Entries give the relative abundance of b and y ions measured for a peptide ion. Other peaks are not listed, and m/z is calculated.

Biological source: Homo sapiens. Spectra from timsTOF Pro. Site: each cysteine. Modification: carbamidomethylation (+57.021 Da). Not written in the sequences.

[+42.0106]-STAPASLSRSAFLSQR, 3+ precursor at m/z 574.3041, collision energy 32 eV
    [457.241,46%] <b9^2+>
    [582.828,92%] <y10^2+>
    [666.351,69%] <b13^2+>
    [670.341,89%] <b7>
    [709.867,100%] <b14^2+>
    [710.389,98%] <y13^2+>
    [745.907,70%] <y14^2+>
    [757.373,70%] <b8>
    [773.897,91%] <b15^2+>
    [808.431,80%] <y7>

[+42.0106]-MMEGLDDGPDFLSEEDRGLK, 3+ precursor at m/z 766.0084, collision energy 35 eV
    [491.163,31%] <b4>
    [588.346,35%] <y5>
    [703.352,31%] <y12^2+>
    [717.389,42%] <y6>
    [731.862,49%] <y13^2+>
    [789.376,100%] <y14^2+>
    [846.432,46%] <y7>
    [846.889,56%] <y15^2+>
    [903.431,48%] <y16^2+>
    [931.942,57%] <y17^2+>
    [933.464,59%] <y8>
    [996.463,60%] <y18^2+>
    [1046.548,6%] <y9>
    [1061.984,50%] <y19^2+>

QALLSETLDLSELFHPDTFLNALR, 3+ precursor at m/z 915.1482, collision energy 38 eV
    [426.271,77%] <b4>
    [733.436,100%] <y6>
    [834.483,66%] <y7>
    [886.970,91%] <y15^2+>
    [944.484,96%] <y16^2+>
    [971.504,75%] <b9>
    [1001.026,80%] <y17^2+>
    [1046.563,40%] <y9>
    [1051.549,12%] <y18^2+>
    [1159.587,86%] <y20^2+>
    [1216.129,64%] <y21^2+>

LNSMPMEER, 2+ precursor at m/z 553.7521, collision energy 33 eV
    [228.134,40%] <b2>
    [315.166,52%] <b3>
    [564.245,36%] <y4>
    [661.297,100%] <y5>
    [792.338,24%] <y6>
    [879.370,50%] <y7>
    [993.413,5%] <y8>

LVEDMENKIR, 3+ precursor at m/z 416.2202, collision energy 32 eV
    [288.203,73%] <y2>
    [416.298,76%] <y3>
    [530.341,86%] <y4>
    [659.383,100%] <y5>
    [790.424,63%] <y6>
    [905.451,64%] <y7>
    [1034.494,22%] <y8>

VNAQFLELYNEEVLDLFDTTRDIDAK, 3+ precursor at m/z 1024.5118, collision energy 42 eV
    [285.156,56%] <b3>
    [333.177,47%] <y3>
    [413.214,52%] <b4>
    [446.261,43%] <y4>
    [460.246,76%] <y8^2+>
    [560.283,85%] <b5>
    [561.288,41%] <y5>
    [647.836,100%] <y11^2+>
    [673.367,81%] <b6>
    [802.409,65%] <b7>
    [818.437,39%] <y7>
    [875.947,79%] <y15^2+>
    [915.493,52%] <b8>
    [940.468,51%] <y16^2+>
    [997.489,68%] <y17^2+>
    [1034.511,22%] <y9>
    [1078.557,34%] <b9>
    [1079.021,63%] <y18^2+>
    [1192.600,73%] <b10>
    [1200.084,67%] <y20^2+>
    [1256.626,41%] <y21^2+>
    [1321.642,58%] <b11>
    [1330.161,36%] <y22^2+>
    [1427.693,55%] <b24^2+>
    [1429.708,87%] <y24^2+>
    [1486.730,17%] <y25^2+>

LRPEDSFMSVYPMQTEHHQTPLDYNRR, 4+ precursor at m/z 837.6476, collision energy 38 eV
    [175.119,8%] <y1>
    [532.247,96%] <b9^2+>
    [608.326,25%] <y4>
    [611.315,65%] <b5>
    [650.331,100%] <y10^2+>
    [718.861,53%] <y11^2+>
    [833.906,89%] <y13^2+>
    [845.415,51%] <b7>
    [897.935,76%] <y14^2+>
    [976.456,40%] <b8>
    [1011.982,66%] <y16^2+>
    [1093.513,72%] <y17^2+>
    [1143.048,69%] <y18^2+>
    [1162.556,48%] <b10>
    [1681.771,8%] <b14>

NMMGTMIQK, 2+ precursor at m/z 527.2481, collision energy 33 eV
    [275.171,100%] <y2>
    [377.131,74%] <b3>
    [388.255,72%] <y3>
    [434.153,99%] <b4>
    [519.296,60%] <y4>
    [620.344,81%] <y5>
    [677.365,71%] <y6>
    [808.406,95%] <y7>
    [939.446,46%] <y8>

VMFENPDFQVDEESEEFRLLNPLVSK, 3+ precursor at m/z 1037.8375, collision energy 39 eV
    [378.185,70%] <b3>
    [507.227,82%] <b4>
    [543.350,55%] <y5>
    [621.270,52%] <b5>
    [766.428,100%] <y13^2+>
    [770.477,52%] <y7>
    [980.418,66%] <b8>
    [1002.518,83%] <y17^2+>
    [1039.662,79%] <y9>
    [1066.547,82%] <y18^2+>
    [1140.081,58%] <y19^2+>
    [1207.545,23%] <b10>
    [1246.121,30%] <y21^2+>
    [1303.143,78%] <y22^2+>
    [1367.664,55%] <y23^2+>
    [1441.198,49%] <y24^2+>